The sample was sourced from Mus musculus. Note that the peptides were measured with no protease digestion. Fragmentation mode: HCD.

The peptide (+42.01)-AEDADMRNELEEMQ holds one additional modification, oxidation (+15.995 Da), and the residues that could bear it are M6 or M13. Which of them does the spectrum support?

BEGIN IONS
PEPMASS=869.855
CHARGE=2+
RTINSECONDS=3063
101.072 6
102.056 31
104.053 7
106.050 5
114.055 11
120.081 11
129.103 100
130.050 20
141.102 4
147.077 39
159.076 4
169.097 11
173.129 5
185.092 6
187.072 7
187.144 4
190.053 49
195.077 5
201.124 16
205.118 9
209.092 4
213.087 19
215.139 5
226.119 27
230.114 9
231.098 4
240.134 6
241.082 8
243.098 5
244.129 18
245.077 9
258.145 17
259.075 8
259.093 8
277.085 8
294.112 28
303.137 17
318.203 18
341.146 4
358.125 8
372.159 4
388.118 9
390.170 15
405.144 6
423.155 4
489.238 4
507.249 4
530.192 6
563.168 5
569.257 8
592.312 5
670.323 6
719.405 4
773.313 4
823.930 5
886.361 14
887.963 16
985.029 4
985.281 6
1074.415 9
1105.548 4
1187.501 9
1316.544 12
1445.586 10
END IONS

With the modification on M13 there is a fit to y2 at 294.112, b11 at 1316.544 and b12 at 1445.586; with it on M6 there is not. The site is M13, that is, (+42.01)-AEDADMRNELEEM(+15.99)Q.

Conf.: high
Peak assignments: 147.077 = y1; 102.056 = imm(E); 294.112 = y2; 130.050 = y1-NH3; 1316.544 = b11; 114.055 = b1; 1445.586 = b12; 230.114 = y2-CH4SO; 1187.501 = b10; 1074.415 = b9; 277.085 = y2-NH3; 358.125 = b3; 104.053 = imm(M); 101.072 = imm(Q); 405.144 = y3-H2O; 243.098 = b2; 423.155 = y3